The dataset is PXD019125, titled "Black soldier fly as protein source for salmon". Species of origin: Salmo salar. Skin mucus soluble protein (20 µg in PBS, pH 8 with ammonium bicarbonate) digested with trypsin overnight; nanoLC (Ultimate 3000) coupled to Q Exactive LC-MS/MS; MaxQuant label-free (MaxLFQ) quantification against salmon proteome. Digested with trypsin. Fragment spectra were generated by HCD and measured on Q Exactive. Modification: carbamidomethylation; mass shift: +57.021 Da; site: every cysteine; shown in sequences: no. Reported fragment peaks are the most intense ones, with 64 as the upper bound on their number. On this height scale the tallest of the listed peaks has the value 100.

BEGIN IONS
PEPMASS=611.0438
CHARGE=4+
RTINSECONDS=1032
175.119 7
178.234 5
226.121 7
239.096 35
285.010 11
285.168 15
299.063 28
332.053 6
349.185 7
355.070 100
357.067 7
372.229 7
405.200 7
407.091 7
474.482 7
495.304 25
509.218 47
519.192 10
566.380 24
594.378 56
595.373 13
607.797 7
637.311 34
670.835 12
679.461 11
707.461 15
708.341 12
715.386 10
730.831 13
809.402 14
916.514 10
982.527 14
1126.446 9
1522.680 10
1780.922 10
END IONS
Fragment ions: 175.119: y1; 349.185: y3; 509.218: y4; 637.311: y5; 708.341: y6; 809.402: y7; 405.200: y7++; 285.168: b3; 495.304: b5; 594.378: b6; 707.461: b7; 982.527: b9; 670.835: b12++; 566.380: a6; 679.461: a7; 519.192: internal CDKD
Best match: AGRPIVICDKDDYETAKCSSR - 99%
Calculated monoisotopic mass: 2440.1475 Da | Precursor mass error: -0.6 ppm | Intensity explained: 51% | Bond coverage: 12 of 20 | Source protein: glutamine--fructose-6-phosphate transaminase (isomerizing) (GFPT1, B5X3D1) | Protein positions: 616-636 | Species: Salmo salar | Order not fixed by the main ion series: A1-R3, P4-I5, C8-D9, K10-D12, Y13-E14